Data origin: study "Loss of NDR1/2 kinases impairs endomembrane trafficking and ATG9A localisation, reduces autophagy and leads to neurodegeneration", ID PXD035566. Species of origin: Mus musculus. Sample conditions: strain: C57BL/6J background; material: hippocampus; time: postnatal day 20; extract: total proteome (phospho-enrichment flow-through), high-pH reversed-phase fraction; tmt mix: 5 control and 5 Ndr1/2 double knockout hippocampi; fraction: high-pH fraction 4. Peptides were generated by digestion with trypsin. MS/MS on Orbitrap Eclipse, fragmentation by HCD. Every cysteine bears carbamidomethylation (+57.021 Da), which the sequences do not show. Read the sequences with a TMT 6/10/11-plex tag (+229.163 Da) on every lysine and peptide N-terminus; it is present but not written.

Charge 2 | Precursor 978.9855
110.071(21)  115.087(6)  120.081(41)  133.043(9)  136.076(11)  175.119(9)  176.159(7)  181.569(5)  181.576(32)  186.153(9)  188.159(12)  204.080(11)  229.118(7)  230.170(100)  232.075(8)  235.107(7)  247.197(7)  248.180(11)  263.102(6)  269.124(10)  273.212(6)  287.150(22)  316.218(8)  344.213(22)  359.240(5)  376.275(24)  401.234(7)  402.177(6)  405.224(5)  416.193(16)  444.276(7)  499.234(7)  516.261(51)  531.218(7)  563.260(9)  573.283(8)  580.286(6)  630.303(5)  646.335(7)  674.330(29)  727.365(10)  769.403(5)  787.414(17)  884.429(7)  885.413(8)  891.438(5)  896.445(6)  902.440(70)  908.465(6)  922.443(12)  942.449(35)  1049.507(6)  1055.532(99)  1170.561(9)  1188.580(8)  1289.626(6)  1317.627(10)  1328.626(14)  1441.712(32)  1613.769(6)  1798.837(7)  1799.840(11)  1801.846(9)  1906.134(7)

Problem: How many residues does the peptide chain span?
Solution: Peptide length = 15 residues.

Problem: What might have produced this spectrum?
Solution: NGDGTIDFREFICAL
How sure: secure
Could also be: nothing close

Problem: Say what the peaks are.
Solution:
imm F 120.081
imm C(cam) 133.043
int(CA-CO) 204.080
int(ID) 229.118
whole tag 230.170
int(CA) 232.075
int(DF-CO) 235.107
int(DF) 263.102
a1 316.218
b1 344.213
b2 401.234
b3-NH3 499.234
b3 516.261
b4 573.283
int(FREF) 580.286
a5 646.335
b5 674.330
b6-H2O 769.403
b6 787.414
b7-H2O 884.429
b7-NH3 885.413
y7-NH3 891.438
b7 902.440
y7 908.465
b8 1049.507
y8 1055.532
y9 1170.561
b9-NH3 1188.580
b10-NH3 1317.627
y12 1441.712
y14 1613.769

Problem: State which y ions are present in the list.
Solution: y7, y8, y9, y12 and y14.

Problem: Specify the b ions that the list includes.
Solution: b1, b2, b3, b4, b5, b6, b7 and b8.